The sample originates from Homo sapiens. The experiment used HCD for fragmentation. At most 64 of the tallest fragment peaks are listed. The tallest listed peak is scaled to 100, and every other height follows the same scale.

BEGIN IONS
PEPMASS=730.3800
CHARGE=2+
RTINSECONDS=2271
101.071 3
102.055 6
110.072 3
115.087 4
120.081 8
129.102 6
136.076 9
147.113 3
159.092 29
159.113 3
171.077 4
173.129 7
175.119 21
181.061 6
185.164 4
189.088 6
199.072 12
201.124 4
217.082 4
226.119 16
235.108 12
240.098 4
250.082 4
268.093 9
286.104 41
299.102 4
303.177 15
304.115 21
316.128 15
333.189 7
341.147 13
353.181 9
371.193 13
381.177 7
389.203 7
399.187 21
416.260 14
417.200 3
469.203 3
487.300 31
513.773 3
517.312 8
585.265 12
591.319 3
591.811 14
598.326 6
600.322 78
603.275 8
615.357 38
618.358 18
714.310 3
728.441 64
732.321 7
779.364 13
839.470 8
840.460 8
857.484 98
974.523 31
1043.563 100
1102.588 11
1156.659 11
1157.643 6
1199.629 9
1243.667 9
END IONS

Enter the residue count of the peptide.
Peptide length = 12 residues.

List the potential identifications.
ESSLWELQALQR - firm

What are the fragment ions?
y8 (1043.563) | y7 (857.484) | y6 (728.441) | b3-H2O (286.104) | y5 (615.357) | y4 (487.300) | immonium W (159.092) | b3 (304.115) | b4-H2O (399.187) | y1 (175.119) | y2 (303.177) | WE internal (316.128) | y3 (416.260) | ELQ internal (371.193) | b2-H2O (199.072) | b5-H2O (585.265) | y9 (1156.659) | y10 (1243.667) | ELQ-H2O internal (353.181) | y7-H2O (839.470) | b5 (603.275) | y7-NH3 (840.460) | a4 (389.203) | SL-CO internal (173.129) | b6 (732.321) | y5-NH3 (598.326) | a2 (189.088) | a1 (102.055) | SL internal (201.124) | b2 (217.082) | immonium Q (101.071) | y8-NH3^2 (513.773) | b4 (417.200) | b6-H2O (714.310)

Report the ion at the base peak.
m/z 1043.563 represents y8, namely the last 8 residues (WELQALQR), charge 1+.

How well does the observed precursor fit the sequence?
The calculated m/z comes out at 730.3806, for an error of -0.9 ppm.